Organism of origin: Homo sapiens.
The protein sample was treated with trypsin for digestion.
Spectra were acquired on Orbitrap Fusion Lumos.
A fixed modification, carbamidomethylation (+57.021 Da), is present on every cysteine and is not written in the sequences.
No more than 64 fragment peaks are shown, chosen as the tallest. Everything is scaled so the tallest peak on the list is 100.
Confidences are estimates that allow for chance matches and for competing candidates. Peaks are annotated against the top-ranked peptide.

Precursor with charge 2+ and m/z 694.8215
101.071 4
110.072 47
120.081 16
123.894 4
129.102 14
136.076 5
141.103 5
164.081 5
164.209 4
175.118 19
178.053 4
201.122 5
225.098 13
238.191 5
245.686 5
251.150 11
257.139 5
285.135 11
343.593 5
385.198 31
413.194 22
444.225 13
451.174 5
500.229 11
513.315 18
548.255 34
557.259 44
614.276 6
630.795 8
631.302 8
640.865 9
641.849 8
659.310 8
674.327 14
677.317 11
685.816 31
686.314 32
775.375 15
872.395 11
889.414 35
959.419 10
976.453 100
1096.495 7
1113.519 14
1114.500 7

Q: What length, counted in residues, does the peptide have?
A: Its length is 12 residues.

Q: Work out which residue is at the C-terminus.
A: That is arginine (R).

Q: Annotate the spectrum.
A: y1 +R at 175.118; y5 at 674.327; y6 +T at 775.375; y7 +N at 889.414; y8 +S at 976.453; y9 +H at 1113.519; y9^2 at 557.259; y10^2 +F at 630.795; y11^2 +G at 659.310; b4 at 413.194; b5 +S at 500.229; b6 +N at 614.276; y7-NH3 at 872.395; y8-NH3 at 959.419; y9-NH3 at 1096.495; y9-H2O^2 at 548.255; a2 at 101.071; a4 at 385.198; prec-H2O^2 at 685.816; prec-NH3^2 at 686.314; internal-HS at 225.098; internal-FH-CO at 257.139; internal-FH at 285.135; imm(H) at 110.072; imm(F) at 120.081; y10^2+i at 631.302

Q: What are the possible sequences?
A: AGFHSNTCPQ[Deamidated]LR, 90%

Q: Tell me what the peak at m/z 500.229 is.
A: The ion b5 accounts for m/z 500.229: the first 5 residues (AGFHS), charge 1+.

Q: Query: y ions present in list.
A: y1, y5, y6, y7, y8, y9, y10 and y11.

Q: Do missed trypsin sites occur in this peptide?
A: Zero missed sites.

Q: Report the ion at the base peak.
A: The peak at m/z 976.453 belongs to y8, i.e. the last 8 residues (SNTCPQLR), charge 1+.